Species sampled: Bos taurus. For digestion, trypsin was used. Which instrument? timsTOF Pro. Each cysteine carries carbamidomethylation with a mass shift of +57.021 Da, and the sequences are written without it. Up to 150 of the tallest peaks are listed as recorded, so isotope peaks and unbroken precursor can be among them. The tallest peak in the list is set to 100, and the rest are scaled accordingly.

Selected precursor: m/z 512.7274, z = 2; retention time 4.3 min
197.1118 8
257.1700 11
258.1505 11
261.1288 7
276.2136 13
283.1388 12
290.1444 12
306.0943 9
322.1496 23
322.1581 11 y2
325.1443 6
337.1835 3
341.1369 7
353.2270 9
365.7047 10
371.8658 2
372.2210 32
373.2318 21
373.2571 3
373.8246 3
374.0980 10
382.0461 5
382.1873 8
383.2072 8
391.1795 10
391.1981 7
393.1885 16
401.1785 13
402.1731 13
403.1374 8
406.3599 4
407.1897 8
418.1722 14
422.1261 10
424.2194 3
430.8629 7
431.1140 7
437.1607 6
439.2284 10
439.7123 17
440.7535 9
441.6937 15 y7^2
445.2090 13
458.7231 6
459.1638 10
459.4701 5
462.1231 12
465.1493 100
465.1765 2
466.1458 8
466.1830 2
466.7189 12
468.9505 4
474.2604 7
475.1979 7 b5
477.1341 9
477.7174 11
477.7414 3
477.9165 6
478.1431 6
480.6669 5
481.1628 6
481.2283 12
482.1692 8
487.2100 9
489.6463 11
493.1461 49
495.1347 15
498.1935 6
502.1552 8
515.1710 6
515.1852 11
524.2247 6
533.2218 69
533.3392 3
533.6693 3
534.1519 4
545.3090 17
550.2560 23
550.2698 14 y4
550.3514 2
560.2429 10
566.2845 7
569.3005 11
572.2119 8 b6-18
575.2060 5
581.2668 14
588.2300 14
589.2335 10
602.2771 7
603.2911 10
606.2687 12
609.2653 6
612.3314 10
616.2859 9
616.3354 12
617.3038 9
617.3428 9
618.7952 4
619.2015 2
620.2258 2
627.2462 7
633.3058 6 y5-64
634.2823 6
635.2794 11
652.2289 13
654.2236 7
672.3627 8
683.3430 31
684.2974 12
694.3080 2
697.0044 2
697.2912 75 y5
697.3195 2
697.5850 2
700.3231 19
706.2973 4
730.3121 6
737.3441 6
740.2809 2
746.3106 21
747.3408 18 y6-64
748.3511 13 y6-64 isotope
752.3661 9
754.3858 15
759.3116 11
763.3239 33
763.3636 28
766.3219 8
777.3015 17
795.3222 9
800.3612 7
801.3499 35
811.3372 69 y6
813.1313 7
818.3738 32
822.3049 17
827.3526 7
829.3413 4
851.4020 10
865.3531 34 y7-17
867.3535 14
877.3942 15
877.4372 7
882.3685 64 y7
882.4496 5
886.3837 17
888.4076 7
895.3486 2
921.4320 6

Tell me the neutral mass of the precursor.
Computed: 1023.440 Da. Method: (m/z − 1.00728) × 2.

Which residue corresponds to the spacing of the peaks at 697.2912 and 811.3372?
The spacing comes out at 114.0460. That corresponds to asparagine (N), residue mass 114.0429.

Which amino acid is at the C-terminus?
Arginine, written R.

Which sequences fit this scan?
  AAANM[Oxidation]DLM[Oxidation]R (secure)